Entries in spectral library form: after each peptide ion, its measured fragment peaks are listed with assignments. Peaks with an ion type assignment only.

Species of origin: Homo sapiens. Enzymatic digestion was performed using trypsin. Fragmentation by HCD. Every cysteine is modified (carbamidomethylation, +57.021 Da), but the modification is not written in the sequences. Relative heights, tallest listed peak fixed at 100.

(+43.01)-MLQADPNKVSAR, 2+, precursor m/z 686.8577
101.071 23 imm(Q)
104.053 20 imm(M)
112.087 3 imm(R-17)
147.058 21 a1
175.053 74 b1
175.119 37 y1
187.071 13 internal-AD
187.108 6 internal-VS
200.102 4 internal-QA
242.149 30 internal-LQ
246.156 5 y2
288.135 31 b2
315.129 11 internal-QAD
333.189 15 y3
340.198 10 internal-PNK
386.225 4 y7^2
428.214 4 internal-LQAD
432.254 11 y4
599.833 4 y11^2
754.411 5 y7-17
771.444 100 y7
886.471 19 y8
957.505 33 y9
1068.541 5 y10-17
1085.553 13 y10
Probability correct: 90%

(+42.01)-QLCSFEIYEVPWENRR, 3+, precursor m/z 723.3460
120.081 5 imm(F)
133.043 14 imm(C(cam))
136.076 3 imm(Y)
143.081 10 a1
175.118 3 y1
207.111 2 internal-SF-28
235.106 1 internal-SF
256.166 17 a2
265.117 2 internal-YE-28
266.149 4 b2-18
267.134 4 b2-17
284.161 6 b2
293.114 2 internal-YE
364.153 2 internal-SFE
427.165 2 b3-17
429.220 5 y6^2
444.193 2 b3
445.265 3 y3
478.756 9 y7^2
543.280 2 y8^2
624.809 19 y9^2
681.351 18 y10^2
717.340 19 p-18^3
736.866 4 y11-18^2
745.874 31 y11^2
819.408 27 y12^2
840.411 9 y6-17
854.413 2 y13-17^2
857.438 5 y6
862.922 71 y13^2
933.939 4 y14-18^2
934.429 6 y14-17^2
942.937 100 y14^2
956.512 1 y7
999.479 13 y15^2
1231.573 3 y9-17
Probability correct: 99%

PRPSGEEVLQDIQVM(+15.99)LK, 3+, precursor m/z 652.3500
129.103 3 y1-18
147.113 6 y1
242.150 8 internal-LQ
254.161 7 b2
260.197 5 y2
377.181 28 b7^2
407.232 8 y3
426.715 74 b8^2
483.259 49 b9^2
486.763 9 y8-18^2
495.769 21 y8^2
506.303 21 y4
547.286 52 b10^2
552.311 9 y9^2
604.802 61 b11^2
617.339 7 y5-17
624.312 8 b6
634.362 30 y5
661.343 18 b12^2
725.369 8 b13^2
747.445 28 y6
753.356 60 b7
848.418 6 b15^2
852.425 91 b8
862.473 100 y7
965.509 29 b9
990.528 58 y8
1103.614 20 y9
Probability correct: 99%